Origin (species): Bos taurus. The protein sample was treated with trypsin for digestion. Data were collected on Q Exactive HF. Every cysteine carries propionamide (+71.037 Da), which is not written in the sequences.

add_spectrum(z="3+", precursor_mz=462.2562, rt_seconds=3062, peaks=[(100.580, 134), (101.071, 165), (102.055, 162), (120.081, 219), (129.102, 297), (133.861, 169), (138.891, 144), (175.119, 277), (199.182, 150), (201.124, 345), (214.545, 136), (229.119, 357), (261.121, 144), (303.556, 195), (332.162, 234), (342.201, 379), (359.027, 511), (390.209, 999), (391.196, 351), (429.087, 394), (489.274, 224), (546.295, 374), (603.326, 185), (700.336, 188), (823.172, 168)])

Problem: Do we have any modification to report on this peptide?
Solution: Modifications to report: none.

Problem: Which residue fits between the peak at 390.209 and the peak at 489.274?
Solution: Gap: 99.065 | Match: valine (V) | Residue mass: 99.068

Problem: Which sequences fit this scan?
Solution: IDILVNNGGVSQR (almost certain)

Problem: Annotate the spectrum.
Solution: 175.119 y1; 390.209 y3; 489.274 y4; 546.295 y5; 603.326 y6; 229.119 b2; 342.201 b3; 700.336 y7-17; 201.124 a2; 101.071 imm(Q)

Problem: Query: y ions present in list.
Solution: y1, y3, y4, y5 and y6.